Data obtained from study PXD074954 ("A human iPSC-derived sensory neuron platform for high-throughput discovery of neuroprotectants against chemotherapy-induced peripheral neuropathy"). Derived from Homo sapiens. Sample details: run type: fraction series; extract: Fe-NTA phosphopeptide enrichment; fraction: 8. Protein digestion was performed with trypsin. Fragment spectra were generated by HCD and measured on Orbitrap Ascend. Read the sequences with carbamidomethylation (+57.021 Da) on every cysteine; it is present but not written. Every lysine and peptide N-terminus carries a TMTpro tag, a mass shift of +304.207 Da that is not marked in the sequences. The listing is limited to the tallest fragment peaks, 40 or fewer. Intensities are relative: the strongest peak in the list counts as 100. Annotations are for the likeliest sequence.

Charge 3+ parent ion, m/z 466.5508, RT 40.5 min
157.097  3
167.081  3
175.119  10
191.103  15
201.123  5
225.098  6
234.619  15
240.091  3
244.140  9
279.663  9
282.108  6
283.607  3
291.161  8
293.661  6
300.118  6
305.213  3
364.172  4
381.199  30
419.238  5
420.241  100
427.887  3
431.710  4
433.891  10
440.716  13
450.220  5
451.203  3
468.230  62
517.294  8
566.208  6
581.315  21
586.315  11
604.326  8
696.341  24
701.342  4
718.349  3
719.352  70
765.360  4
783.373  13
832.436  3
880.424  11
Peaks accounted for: 175.12 (y1), 191.10 (y3-H3PO4(2+)), 201.12 (int(LS)), 225.10 (int(SH)), 234.62 (y4-H3PO4(2+)), 240.09 (y3(2+)), 244.14 (y2-H3PO4), 282.11 (int(PSD-H2O)), 283.61 (y4(2+)), 291.16 (y5-H3PO4(2+)), 300.12 (int(PSD)), 305.21 (whole tag), 381.20 (y3-H3PO4), 420.24 (b1), 433.89 (parent-H3PO4(3+)), 440.72 (y8-H3PO4(2+)), 468.23 (y4-H3PO4), 517.29 (b2), 566.21 (y4), 581.32 (y5-H3PO4), 586.32 (b3-H2O), 604.33 (b3), 696.34 (y6-H3PO4), 701.34 (b4-H2O), 719.35 (b4), 783.37 (y7-H3PO4), 832.44 (b5), 880.42 (y8-H3PO4)
Call: DPSDLSHS(ph)R
How sure: 99%
Elemental formula: C48[13C]7H90N15[15N]2O23P; Calculated mass: 1396.6309 Da; Bonds covered: 7 of 8; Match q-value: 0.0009; From protein: Endonuclease/exonuclease/phosphatase family domain-containing protein 1 (EEPD1, Q7L9B9); Position in protein: 14-22; Measured neutral mass: 1396.631 Da